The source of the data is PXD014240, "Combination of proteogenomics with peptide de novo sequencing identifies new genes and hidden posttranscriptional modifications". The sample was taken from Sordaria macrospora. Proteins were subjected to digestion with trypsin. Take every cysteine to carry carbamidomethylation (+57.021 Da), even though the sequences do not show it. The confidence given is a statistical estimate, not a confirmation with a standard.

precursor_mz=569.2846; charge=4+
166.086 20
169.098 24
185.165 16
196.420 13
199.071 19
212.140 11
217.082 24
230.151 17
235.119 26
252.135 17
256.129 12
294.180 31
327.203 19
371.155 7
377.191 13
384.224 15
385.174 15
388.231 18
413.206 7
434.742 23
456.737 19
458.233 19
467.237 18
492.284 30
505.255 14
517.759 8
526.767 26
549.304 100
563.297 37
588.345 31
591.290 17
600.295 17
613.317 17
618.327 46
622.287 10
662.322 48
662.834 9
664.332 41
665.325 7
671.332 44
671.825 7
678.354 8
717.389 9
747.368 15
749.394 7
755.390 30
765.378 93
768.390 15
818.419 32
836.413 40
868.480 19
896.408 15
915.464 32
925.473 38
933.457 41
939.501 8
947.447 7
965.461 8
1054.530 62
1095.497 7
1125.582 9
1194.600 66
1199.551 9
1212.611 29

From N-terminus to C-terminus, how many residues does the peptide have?
23 residues in total.

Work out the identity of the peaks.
[(166.086, "y1"), (294.180, "y2"), (492.284, "y4"), (549.304, "y5"), (664.332, "y6"), (765.378, "y7"), (836.413, "y8"), (933.457, "y9"), (467.237, "y9++"), (377.191, "b4"), (505.255, "b6"), (618.327, "b7"), (755.390, "b8"), (868.480, "b9"), (434.742, "b9++"), (939.501, "b10"), (1054.530, "b11"), (1125.582, "b12"), (563.297, "b12++"), (1212.611, "b13"), (671.332, "b14++"), (747.368, "y7-H2O"), (915.464, "y9-H2O"), (458.233, "y9-H2O++"), (1194.600, "b13-H2O"), (662.322, "b14-H2O++"), (212.140, "a3"), (169.098, "AP internal"), (199.071, "SE-H2O internal"), (217.082, "SE internal"), (230.151, "TK internal"), (235.119, "PH internal"), (256.129, "GPT internal"), (327.203, "PTK internal"), (371.155, "TDGP internal"), (384.224, "GPTK internal"), (385.174, "ASEP internal"), (613.317, "PHGAIH internal")]

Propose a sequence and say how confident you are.
AAPHGAIHLADASEPATDGPTKF
Posterior probability: 99%
Competing matches: -